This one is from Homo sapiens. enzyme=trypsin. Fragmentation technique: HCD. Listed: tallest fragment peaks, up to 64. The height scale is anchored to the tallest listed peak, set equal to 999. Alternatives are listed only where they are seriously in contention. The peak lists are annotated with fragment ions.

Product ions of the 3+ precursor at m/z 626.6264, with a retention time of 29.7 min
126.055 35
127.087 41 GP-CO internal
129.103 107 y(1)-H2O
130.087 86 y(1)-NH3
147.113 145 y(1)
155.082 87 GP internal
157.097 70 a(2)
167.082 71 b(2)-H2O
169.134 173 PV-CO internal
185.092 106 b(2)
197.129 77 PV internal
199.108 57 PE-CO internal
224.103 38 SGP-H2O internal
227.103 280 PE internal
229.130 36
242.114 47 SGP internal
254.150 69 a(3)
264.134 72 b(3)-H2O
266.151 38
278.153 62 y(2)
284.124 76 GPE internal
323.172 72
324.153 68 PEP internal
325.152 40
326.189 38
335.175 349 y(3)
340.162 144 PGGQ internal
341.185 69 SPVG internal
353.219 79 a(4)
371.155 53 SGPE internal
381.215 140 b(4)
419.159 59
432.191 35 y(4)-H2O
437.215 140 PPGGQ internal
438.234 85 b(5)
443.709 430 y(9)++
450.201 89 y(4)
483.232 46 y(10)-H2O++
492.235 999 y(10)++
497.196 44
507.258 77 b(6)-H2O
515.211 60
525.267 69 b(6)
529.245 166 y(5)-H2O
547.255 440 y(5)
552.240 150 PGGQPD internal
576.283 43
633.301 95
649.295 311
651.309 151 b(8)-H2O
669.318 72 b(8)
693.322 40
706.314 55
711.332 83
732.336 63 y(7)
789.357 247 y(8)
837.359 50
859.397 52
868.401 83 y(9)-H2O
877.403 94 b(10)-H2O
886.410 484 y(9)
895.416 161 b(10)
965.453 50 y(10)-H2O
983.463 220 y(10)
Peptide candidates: {"PSPVGSSGPEPPGGQPDGMK": 0.99}
Modified residues: none
Calculated mass: 1876.8625 Da
Precursor error: -2.7 ppm
Backbone bonds with an ion: 14 of 19
Source protein: CUGBP Elav-like family member 5 (CELF5, Q8N6W0)
Organism: Homo sapiens
Order taken from the database: P1-S2, P3-V4, S7-G8, P9-E10, G14-Q15